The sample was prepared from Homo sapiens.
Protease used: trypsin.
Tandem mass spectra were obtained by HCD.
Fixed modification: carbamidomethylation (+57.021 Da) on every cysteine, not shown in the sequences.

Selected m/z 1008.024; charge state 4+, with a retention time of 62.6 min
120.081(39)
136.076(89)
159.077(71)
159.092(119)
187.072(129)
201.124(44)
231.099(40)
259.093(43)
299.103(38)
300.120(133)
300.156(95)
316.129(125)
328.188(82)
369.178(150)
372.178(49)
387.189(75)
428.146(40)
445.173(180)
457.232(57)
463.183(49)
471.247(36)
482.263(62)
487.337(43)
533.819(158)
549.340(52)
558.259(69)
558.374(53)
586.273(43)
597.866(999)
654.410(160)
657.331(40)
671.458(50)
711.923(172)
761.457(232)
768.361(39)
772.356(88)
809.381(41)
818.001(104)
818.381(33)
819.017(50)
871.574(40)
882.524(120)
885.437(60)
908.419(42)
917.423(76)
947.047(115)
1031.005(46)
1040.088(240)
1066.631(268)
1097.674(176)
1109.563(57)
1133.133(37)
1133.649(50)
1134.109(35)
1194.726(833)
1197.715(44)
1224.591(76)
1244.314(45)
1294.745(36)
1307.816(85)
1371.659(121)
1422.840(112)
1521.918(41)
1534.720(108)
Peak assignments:
487.337  y4
558.374  y5 +A
671.458  y6 +L
871.574  y8 +TV
1097.674  y10 +PE
549.340  y10^2
1194.726  y11 +P
597.866  y11^2
1307.816  y12 +L
654.410  y12^2
1422.840  y13 +D
711.923  y13^2
1521.918  y14 +V
761.457  y14^2
818.001  y15^2 +L
882.524  y16^2 +E
947.047  y17^2 +E
1040.088  y18^2 +W
1133.133  y20^2 +SV
187.072  b2 +DA
300.156  b3 +L
387.189  b4 +S
1109.563  b11
1224.591  b12 +D
1371.659  b13 +F
1534.720  b14 +Y
369.178  b4-H2O
482.263  b5-H2O
809.381  b15-H2O^2
917.423  b17-H2O^2
159.077  a2
201.124  internal LS
231.099  internal TE
259.093  internal EE
316.129  internal WE
328.188  internal LVD
372.178  internal EEL
445.173  internal WEE
457.232  internal ELVD
471.247  internal EELV
558.259  internal WEEL
120.081  imm(F)
136.076  imm(Y)
159.092  imm(W)
Proposed peptide: DALSISNAHTVDFYTESVWEELVDLPPETVLAALRK, firm
Modifications: none
Elemental formula: C182H282N44O59
Calculated monoisotopic mass: 4028.0419 Da
Neutral mass: 4028.067 Da